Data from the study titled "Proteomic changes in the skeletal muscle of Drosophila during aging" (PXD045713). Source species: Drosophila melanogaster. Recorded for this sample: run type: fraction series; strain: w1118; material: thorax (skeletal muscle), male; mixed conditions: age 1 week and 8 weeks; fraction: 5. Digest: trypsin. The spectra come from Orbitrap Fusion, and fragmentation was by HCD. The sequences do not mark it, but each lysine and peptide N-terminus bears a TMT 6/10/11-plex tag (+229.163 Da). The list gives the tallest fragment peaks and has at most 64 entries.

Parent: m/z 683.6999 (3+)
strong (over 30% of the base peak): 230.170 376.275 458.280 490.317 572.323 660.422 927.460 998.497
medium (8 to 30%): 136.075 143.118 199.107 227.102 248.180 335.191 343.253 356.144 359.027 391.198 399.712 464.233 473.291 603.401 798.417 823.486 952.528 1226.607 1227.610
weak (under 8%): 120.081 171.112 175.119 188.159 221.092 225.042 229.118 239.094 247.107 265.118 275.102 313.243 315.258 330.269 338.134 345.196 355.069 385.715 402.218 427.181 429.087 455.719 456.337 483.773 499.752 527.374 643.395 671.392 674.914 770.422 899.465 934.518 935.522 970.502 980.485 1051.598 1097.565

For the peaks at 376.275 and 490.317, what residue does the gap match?
The residue mass of asparagine (N) is 114.043, which matches the gap of 114.042.

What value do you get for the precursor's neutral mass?
2048.078 Da, calculated as (m/z − 1.00728) × 3.

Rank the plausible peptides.
* IDNPEEAVEYGINK - almost certain

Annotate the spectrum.
376.275 -> y1, 490.317 -> y2, 603.401 -> y3, 660.422 -> y4, 823.486 -> y5, 952.528 -> y6, 1051.598 -> y7, 343.253 -> b1, 458.280 -> b2, 572.323 -> b3, 798.417 -> b5, 927.460 -> b6, 998.497 -> b7, 1097.565 -> b8, 1226.607 -> b9, 473.291 -> y2-NH3, 643.395 -> y4-NH3, 934.518 -> y6-H2O, 980.485 -> b7-H2O, 315.258 -> a1, 770.422 -> a5, 899.465 -> a6, 970.502 -> a7, 143.118 -> internal AV-CO, 171.112 -> internal AV, 199.107 -> internal PE-CO, 221.092 -> internal YG, 227.102 -> internal PE, 229.118 -> internal VE, 338.134 -> internal PEE-H2O, 356.144 -> internal PEE, 427.181 -> internal PEEA, 136.075 -> Imm-Y, 230.170 -> cleaved tag, 935.522 -> y6-H2O iso1, 1227.610 -> b9 iso1